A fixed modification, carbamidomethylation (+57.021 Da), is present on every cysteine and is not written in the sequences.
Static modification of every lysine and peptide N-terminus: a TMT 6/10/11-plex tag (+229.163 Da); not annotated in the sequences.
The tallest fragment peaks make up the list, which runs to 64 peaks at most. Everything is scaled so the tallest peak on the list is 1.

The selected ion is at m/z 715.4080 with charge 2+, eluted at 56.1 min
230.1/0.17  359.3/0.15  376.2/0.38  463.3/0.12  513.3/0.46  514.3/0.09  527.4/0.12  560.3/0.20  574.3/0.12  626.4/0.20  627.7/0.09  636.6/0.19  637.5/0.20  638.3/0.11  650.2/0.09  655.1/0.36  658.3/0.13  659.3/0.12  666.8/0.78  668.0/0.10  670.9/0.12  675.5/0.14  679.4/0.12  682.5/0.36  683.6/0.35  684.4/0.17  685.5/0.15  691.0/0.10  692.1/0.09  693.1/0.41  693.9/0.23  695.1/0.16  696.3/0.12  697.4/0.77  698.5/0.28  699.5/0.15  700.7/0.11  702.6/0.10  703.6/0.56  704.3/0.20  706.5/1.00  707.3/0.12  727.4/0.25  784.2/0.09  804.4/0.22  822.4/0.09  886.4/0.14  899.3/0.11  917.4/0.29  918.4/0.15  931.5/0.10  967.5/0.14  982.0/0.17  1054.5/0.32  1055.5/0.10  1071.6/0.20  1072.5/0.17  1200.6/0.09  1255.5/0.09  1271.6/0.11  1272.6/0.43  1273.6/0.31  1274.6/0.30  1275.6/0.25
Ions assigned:
376.2 → y(1) +K
513.3 → y(2) +H
626.4 → y(3) +L
727.4 → y(4) +T
1071.6 → y(7) +SQE
574.3 → b(3) +ESQ
804.4 → b(5) +ET
917.4 → b(6) +L
1054.5 → b(7) +H
967.5 → y(6)-NH3
359.3 → b(1) or y(1)-NH3
706.5 → p-H2O^2
514.3 → y(2) M+1
918.4 → b(6) M+1
1055.5 → b(7) M+1
1072.5 → y(7) M+1
Likeliest peptide: ESQETLHK 99%
Modifications: only the fixed ones
Precursor mass error: +2.5 ppm
Bond coverage: 6 of 7
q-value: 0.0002
From protein: Integrin alpha-L (ITGAL, P20701)
Observed mass: 1428.801 Da

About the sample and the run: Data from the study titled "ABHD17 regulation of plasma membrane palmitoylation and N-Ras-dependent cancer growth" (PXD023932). In terms of species, the sample is from Homo sapiens. Conditions of this sample: strain: OCI-AML3; material: cells. Cleaved with trypsin. Precursor fragmentation: CID. Low-resolution MS/MS; allow 0.5 m/z on fragment masses.